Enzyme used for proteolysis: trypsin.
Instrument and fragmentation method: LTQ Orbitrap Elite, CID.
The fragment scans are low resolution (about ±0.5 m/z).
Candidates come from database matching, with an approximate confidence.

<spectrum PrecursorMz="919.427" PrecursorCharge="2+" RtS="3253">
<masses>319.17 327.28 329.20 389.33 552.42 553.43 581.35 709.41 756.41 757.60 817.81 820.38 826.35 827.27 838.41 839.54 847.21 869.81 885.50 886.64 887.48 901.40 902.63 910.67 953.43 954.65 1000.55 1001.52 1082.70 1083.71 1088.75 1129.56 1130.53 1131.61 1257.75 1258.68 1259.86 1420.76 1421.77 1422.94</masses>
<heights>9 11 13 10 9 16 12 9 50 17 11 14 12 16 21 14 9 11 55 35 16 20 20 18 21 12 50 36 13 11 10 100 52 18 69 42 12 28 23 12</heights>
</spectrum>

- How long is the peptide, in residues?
  It contains 15 residues.

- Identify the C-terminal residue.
  Arginine, written R.

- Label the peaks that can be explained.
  [(389.33, "y3"), (552.42, "y4"), (756.41, "y6"), (885.50, "y7"), (1000.55, "y8"), (1129.56, "y9"), (1257.75, "y10"), (1420.76, "y11"), (826.35, "y13++"), (581.35, "b5"), (709.41, "b6"), (838.41, "b7"), (953.43, "b8"), (329.20, "b3-H2O"), (820.38, "b7-H2O"), (319.17, "a3"), (910.67, "p-H2O++"), (757.60, "y6 isotope"), (839.54, "b7 isotope"), (886.64, "y7 isotope"), (1001.52, "y8 isotope"), (1130.53, "y9 isotope"), (1258.68, "y10 isotope"), (1421.77, "y11 isotope")]

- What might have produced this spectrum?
  VSC[Carbamidomethyl]AYKEDEGFYTIR
Certainty: 99%

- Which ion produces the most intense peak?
  The peak at m/z 1129.56 is assigned to y9, which represents the last 9 residues (EDEGFYTIR), charge 1+.